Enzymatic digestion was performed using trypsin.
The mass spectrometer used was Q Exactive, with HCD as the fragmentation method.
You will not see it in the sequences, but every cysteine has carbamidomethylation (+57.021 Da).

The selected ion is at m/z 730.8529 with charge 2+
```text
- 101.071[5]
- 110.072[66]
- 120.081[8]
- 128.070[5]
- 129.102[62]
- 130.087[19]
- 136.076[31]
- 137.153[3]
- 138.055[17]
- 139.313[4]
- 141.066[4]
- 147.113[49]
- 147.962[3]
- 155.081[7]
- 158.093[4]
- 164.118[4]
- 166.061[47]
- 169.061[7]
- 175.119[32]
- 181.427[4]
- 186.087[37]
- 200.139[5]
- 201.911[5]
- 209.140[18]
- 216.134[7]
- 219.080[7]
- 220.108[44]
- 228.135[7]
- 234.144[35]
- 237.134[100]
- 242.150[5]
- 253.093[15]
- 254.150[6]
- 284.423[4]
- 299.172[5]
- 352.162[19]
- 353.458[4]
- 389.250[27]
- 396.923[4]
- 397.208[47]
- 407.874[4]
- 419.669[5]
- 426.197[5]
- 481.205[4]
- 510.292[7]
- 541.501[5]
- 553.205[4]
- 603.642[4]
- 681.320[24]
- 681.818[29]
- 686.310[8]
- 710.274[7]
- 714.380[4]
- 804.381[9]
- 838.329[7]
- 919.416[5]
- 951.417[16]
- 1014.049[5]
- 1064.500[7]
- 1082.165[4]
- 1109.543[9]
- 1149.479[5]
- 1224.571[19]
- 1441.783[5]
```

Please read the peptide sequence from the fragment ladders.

For the precursor at m/z 730.8529 in charge state 2+, the neutral mass is 1459.691 Da.

y series (read from the C-terminus; start 19.018, water plus a proton):
y1 147.113: +128.095 = K
y2 234.144: +87.031 = S
y3 397.208: +163.064 = Y
y4 510.292: +113.084 = L/I
y(n) 1109.543: +599.251 = a stretch of undetermined residues
y(n) 1224.571: +115.028 = D
Last y ion to whole peptide (MH+): 236.13 = a mass that would fit H + V

Series: b; read from: N-terminus; start: a proton (1.007):
b2 237.134: +236.127 = a mass that would fit H + V
b3 352.162: +115.028 = D
b4 481.205: +129.043 = E
b6 710.274: +229.069 = a mass that would fit D + N
b7 838.329: +128.055 = Q
b8 951.417: +113.088 = L/I
b9 1064.500: +113.083 = L/I
MH+ less water exceeds the last b ion by 378.19, corresponding to a stretch of undetermined residues

That gives <236.127>DE<229.069>QLLYSK; these steps do not settle the rest. Read L as L or I.

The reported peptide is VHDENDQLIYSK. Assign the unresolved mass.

236.127 = VH (calculated 236.127)
229.069 = ND (calculated 229.070)
The peptide's calculated mass is 1459.694 Da.

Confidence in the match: secure
Matched peaks:
* 147.11 = y1
* 234.14 = y2
* 397.21 = y3
* 510.29 = y4
* 1109.54 = y9
* 1224.57 = y10
* 681.32 = y11 2+
* 237.13 = b2
* 352.16 = b3
* 481.21 = b4
* 710.27 = b6
* 838.33 = b7
* 419.67 = b7 2+
* 951.42 = b8
* 1064.50 = b9
* 129.10 = y1-H2O
* 130.09 = y1-NH3
* 216.13 = y2-H2O
* 209.14 = a2
* 242.15 = QL internal
* 253.09 = HD internal
* 101.07 = imm Q
* 110.07 = imm H
* 136.08 = imm Y
* 681.82 = y11 2+ isotope